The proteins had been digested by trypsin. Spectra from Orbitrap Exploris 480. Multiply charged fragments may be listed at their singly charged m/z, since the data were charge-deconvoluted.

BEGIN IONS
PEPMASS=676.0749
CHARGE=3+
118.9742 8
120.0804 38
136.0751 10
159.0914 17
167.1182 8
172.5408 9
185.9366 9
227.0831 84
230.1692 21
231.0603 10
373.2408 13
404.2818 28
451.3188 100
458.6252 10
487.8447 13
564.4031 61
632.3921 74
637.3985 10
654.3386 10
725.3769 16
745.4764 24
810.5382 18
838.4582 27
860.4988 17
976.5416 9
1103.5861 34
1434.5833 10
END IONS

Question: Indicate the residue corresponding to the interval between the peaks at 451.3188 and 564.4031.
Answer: Subtraction gives 113.0843, which matches the residue mass of leucine or isoleucine (L/I) (113.0841).

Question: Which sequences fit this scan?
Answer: (+304.21)-VLDLDDQVFIIK(+304.21)
Probability correct: 0.99

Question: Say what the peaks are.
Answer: [(451.3188, "y1 +K(+304.21)"), (564.4031, "y2 +I"), (404.2818, "b1 +(+304.21)-V"), (632.3921, "b3 +LD"), (745.4764, "b4 +L"), (860.4988, "b5 +D"), (1103.5861, "b7 +DQ"), (231.0603, "DD internal"), (120.0804, "imm. F")]

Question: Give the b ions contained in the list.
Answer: b1, b3, b4, b5 and b7.

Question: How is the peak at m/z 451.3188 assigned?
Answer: m/z 451.3188 is labelled y1, which refers to the last residue (K), charge 1+.

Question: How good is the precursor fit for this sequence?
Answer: The expected m/z is 676.0742, making the error +1.1 ppm.